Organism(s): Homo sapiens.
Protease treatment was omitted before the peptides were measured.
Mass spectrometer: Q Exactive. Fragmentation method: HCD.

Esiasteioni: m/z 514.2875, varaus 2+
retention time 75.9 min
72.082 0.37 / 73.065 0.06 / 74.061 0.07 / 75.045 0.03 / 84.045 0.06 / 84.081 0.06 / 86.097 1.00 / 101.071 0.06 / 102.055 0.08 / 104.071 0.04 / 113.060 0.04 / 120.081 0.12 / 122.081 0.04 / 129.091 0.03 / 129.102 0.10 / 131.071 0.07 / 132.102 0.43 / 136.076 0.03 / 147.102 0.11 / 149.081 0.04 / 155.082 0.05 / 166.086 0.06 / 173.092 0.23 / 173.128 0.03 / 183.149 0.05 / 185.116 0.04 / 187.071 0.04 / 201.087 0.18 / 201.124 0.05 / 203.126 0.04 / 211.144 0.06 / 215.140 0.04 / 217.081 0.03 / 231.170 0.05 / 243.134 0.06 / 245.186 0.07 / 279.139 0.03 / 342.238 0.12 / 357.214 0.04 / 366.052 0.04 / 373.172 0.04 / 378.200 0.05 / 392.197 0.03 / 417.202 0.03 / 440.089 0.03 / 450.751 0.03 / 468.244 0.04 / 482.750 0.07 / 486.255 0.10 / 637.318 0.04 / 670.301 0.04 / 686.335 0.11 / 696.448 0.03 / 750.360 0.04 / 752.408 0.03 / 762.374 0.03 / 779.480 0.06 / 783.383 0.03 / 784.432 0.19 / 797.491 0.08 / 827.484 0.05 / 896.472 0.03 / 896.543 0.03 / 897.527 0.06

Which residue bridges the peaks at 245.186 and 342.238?
Subtraction gives 97.052, which matches the residue mass of proline (P) (97.053).

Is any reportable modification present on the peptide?
No, nothing to report.

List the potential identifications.
1. AEEDKIPLL, probability 98%

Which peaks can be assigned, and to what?
84.045 Imm-E-H2O
84.081 Imm-K-NH3
86.097 Imm-L/I
102.055 Imm-E
132.102 y1
173.092 a2
183.149 int IP-CO
201.087 b2
211.144 int IP
245.186 y2
342.238 y3
357.214 int DKI
373.172 int EDK
392.197 b7++
486.255 int EDKI
686.335 b6
783.383 b7
827.484 y7
896.472 b8

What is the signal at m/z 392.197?
Assignment for m/z 392.197: b7++, i.e. the first 7 residues (AEEDKIP), charge 2+.

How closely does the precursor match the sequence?
The mass error is +0.7 ppm, as the calculated m/z is 514.2871.

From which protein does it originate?
Ras-related protein Ral-B (RALB, P11234), residues 116 to 124.